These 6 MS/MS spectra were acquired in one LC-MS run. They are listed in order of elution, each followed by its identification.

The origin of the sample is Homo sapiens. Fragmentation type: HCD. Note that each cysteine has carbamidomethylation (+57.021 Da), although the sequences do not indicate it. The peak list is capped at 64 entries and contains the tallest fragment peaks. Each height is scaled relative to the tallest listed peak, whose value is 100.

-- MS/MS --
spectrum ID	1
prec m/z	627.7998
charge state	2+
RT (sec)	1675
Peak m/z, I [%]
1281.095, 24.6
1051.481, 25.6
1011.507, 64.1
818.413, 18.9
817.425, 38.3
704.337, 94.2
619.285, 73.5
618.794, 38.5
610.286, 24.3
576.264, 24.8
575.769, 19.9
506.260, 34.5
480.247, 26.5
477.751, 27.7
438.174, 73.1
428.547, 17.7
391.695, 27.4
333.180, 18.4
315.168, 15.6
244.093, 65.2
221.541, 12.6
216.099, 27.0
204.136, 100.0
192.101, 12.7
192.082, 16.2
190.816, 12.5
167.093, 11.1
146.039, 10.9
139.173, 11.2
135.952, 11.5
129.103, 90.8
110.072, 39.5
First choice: NEGHISHFQ[Deamidated]GK [0.99]
Modifications: deamidation on Q9
Calculated mass: 1253.5789 Da
Precursor mass error: +4.9 ppm
Annotation: 110.07: imm. H, 129.10: y1-H2O+, 204.14: y2+, 216.10: a2+, 244.09: b2+, 315.17: y3-H2O+, 333.18: y3+, 438.17: b4+, 477.75: y8++, 480.25: y4+, 506.26: y9++, 618.79: prec-H2O++, 619.29: prec-NH3++, 704.34: y6+, 817.43: y7+, 1011.51: y9+, 1051.48: b9+

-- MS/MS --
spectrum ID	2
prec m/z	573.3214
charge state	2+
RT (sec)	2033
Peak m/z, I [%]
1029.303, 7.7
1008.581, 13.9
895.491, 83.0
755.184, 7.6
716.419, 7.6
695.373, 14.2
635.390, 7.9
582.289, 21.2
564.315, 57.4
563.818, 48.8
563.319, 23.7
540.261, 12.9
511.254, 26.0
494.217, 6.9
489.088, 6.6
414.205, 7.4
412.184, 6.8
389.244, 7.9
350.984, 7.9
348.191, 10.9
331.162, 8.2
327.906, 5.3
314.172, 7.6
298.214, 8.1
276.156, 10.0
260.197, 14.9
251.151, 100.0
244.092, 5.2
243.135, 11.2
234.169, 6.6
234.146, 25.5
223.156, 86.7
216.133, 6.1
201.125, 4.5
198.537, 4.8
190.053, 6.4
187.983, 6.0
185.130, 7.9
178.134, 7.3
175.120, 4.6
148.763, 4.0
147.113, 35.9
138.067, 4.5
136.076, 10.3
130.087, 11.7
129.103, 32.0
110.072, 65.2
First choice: HLTVLAYNSK [0.99]
Modifications: none
Calculated mass: 1144.6241 Da
Precursor mass error: +3.7 ppm
Annotation: 110.07: imm. H, 129.10: y1-H2O+, 130.09: y1-NH3+, 136.08: imm. Y, 147.11: y1+, 185.13: int. LA, 201.13: int. TV, 216.13: y2-H2O+, 223.16: a2+, 234.15: y2+, 251.15: b2+, 331.16: y3-NH3+, 348.19: y3+, 511.25: y4+, 564.32: prec-H2O++, 582.29: y5+, 635.39: b6+, 695.37: y6+, 895.49: y8+, 1008.58: y9+

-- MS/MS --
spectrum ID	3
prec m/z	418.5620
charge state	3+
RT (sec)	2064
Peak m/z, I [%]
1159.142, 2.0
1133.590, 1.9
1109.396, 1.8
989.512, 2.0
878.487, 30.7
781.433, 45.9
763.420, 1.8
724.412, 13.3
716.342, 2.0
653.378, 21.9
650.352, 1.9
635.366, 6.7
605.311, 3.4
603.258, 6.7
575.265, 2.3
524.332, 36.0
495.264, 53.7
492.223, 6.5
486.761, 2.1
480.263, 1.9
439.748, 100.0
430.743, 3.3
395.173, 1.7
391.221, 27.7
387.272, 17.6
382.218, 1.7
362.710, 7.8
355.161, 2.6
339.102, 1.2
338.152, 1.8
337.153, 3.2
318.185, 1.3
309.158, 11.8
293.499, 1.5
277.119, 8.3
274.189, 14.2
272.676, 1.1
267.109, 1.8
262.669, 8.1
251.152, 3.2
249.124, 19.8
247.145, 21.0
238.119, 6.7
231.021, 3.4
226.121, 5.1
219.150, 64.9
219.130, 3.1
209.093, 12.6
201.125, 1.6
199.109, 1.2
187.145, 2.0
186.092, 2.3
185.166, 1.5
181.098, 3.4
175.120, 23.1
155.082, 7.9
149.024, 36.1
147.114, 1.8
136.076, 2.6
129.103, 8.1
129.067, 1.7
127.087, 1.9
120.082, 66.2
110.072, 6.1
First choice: VFEPGAEHIVR [0.99]
Modifications: none
Calculated mass: 1252.6564 Da
Precursor mass error: +6.2 ppm
Annotation: 110.07: imm. H, 120.08: imm. F, 127.09: int. PG-CO, 129.07: int. GA, 155.08: int. PG, 175.12: y1+, 219.15: a2+, 226.12: int. PGA, 247.15: b2+, 249.12: int. FE-CO, 251.15: int. HI, 262.67: y4++, 267.11: int. EH, 274.19: y2+, 277.12: int. FE, 293.50: y8+++, 318.19: y5-H2O++, 355.16: int. EPGA, 362.71: y6++, 382.22: y7-H2O++, 387.27: y3+, 391.22: y7++, 430.74: y8-H2O++, 439.75: y8++, 492.22: int. PGAEH, 495.26: y9-H2O++, 524.33: y4+, 605.31: int. PGAEHI, 635.37: y5-H2O+, 653.38: y5+, 724.41: y6+, 763.42: y7-H2O+, 781.43: y7+, 878.49: y8+, 989.51: y9-H2O+

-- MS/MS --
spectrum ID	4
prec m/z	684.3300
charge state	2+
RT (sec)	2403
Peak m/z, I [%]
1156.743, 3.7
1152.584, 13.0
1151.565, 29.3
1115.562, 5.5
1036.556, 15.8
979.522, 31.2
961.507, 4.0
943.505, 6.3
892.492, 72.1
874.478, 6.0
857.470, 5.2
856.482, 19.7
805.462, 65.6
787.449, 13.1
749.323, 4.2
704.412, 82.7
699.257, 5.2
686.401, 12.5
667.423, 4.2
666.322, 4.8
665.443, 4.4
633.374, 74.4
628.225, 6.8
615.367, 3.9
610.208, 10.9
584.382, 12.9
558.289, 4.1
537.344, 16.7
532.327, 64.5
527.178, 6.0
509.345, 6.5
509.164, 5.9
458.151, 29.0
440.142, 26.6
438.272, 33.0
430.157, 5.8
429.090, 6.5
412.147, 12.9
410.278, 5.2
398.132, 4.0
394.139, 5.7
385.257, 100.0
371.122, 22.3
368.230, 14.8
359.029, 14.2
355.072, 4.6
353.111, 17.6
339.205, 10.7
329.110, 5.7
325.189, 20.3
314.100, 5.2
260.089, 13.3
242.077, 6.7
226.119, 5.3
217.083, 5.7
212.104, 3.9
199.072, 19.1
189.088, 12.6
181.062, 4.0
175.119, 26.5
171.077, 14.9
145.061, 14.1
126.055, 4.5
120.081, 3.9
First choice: ESN[Deamidated]GSSTATFPLR [0.99]
Modifications: deamidation on N3
Calculated mass: 1366.6365 Da
Precursor mass error: +6.6 ppm
Annotation: 120.08: imm. F, 145.06: int. GS, 175.12: y1+, 189.09: a2+, 199.07: b2-H2O+, 217.08: b2+, 242.08: int. SN[Deamidated]G-H2O, 260.09: int. SN[Deamidated]G, 314.10: b3-H2O+, 368.23: y3-NH3+, 371.12: b4-H2O+, 385.26: y3+, 458.15: b5-H2O+, 532.33: y4+, 615.37: y5-H2O+, 633.37: y5+, 686.40: y6-H2O+, 704.41: y6+, 787.45: y7-H2O+, 805.46: y7+, 874.48: y8-H2O+, 892.49: y8+, 961.51: y9-H2O+, 979.52: y9+, 1151.57: y11+

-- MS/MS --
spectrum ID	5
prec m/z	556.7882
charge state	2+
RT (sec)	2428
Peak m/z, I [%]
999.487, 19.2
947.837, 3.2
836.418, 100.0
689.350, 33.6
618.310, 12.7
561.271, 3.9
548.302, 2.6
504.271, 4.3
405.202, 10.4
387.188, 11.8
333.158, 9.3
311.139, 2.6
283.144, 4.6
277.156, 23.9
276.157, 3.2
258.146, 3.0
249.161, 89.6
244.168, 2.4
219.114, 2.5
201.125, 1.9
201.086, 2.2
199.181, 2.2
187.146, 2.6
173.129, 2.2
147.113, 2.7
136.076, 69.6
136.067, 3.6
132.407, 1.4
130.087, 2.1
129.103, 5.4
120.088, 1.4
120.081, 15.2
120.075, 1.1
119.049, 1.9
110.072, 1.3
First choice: LYFANVEEK [0.99]
Modifications: none
Calculated mass: 1111.5550 Da
Precursor mass error: +6.2 ppm
Annotation: 120.08: imm. F, 129.10: y1-H2O+, 130.09: y1-NH3+, 136.08: imm. Y, 147.11: y1+, 219.11: int. FA, 249.16: a2+, 258.15: y2-H2O+, 276.16: y2+, 277.16: b2+, 283.14: int. YF-CO, 311.14: int. YF, 333.16: int. FAN, 387.19: y3-H2O+, 405.20: y3+, 504.27: y4+, 618.31: y5+, 689.35: y6+, 836.42: y7+, 999.49: y8+

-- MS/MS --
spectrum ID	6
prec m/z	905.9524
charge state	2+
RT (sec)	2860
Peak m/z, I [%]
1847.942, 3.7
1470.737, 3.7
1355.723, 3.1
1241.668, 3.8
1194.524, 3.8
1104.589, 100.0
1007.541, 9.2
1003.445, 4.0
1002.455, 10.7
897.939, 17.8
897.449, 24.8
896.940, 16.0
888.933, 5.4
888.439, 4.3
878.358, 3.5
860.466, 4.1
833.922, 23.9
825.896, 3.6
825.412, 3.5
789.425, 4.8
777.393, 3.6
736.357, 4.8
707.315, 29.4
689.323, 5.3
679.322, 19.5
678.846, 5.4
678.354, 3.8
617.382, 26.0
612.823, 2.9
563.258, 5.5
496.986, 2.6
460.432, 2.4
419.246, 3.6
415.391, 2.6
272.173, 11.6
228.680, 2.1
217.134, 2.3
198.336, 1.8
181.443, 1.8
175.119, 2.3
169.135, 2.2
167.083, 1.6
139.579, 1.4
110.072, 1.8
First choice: GSPVDNHPFAGDVVFPR [0.99]
Modifications: none
Calculated mass: 1809.8798 Da
Precursor mass error: +5.7 ppm
Annotation: 110.07: imm. H, 175.12: y1+, 272.17: y2+, 419.25: y3+, 563.26: int. PVDNH, 612.82: y11-NH3++, 617.38: y5+, 678.35: y12++, 679.32: a7+, 707.32: b7+, 789.43: y7+, 825.41: y15-NH3++, 833.92: y15++, 860.47: y8+, 896.94: prec-H2O++, 897.45: prec-NH3++, 1007.54: y9+, 1104.59: y10+, 1194.52: b12+, 1241.67: y11+, 1470.74: y13+